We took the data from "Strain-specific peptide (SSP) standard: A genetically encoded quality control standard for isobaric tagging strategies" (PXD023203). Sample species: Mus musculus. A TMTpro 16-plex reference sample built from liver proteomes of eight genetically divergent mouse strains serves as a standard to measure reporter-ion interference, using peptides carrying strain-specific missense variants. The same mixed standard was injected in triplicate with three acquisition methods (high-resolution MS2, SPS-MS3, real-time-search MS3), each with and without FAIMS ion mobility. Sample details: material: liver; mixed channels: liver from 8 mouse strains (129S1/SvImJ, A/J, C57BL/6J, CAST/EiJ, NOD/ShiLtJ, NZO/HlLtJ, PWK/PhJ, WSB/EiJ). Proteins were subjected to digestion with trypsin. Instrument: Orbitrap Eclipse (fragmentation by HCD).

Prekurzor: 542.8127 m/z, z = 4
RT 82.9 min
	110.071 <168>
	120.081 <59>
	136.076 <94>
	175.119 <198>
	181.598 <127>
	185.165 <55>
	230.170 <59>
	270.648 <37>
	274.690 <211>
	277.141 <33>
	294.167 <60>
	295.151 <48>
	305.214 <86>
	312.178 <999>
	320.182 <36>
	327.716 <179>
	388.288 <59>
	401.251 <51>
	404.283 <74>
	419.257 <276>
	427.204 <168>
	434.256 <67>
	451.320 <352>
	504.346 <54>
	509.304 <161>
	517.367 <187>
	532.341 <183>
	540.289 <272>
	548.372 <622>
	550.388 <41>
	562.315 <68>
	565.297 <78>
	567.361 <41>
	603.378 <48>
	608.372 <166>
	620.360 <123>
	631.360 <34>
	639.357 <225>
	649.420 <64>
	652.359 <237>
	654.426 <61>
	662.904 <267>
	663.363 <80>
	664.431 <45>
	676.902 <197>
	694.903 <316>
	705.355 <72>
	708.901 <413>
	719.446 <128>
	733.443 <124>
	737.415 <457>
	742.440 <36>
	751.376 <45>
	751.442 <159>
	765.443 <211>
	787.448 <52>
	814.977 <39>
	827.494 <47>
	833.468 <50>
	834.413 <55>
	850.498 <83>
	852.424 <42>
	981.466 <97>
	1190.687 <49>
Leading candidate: (+304.21)-NIASM(+15.99)VRPGGLLVIDHR, probability 95%
Modified residues: a TMTpro tag on the N-terminus and oxidation on M5
Calculated mass: 2167.2220 Da
Mass error: -0.2 ppm
Species: Mus musculus
Neutral mass: 2167.222 Da
Order not fixed by the main ion series: S4-G10
Matched peaks:
| m/z | ion |
|---|---|
| 110.071 | imm H |
| 175.119 | y1 |
| 270.648 | y4++ |
| 294.167 | y2-H2O |
| 295.151 | y2-NH3 |
| 305.214 | cleaved tag |
| 312.178 | y2 |
| 320.182 | y5++ |
| 419.257 | b1 |
| 427.204 | y3 |
| 504.346 | a2 |
| 532.341 | b2 |
| 540.289 | y4 |
| 603.378 | b3 |
| 639.357 | y5 |
| 652.359 | b10++ |
| 708.901 | b11++ |
| 765.443 | b12++ |
| 814.977 | b13++ |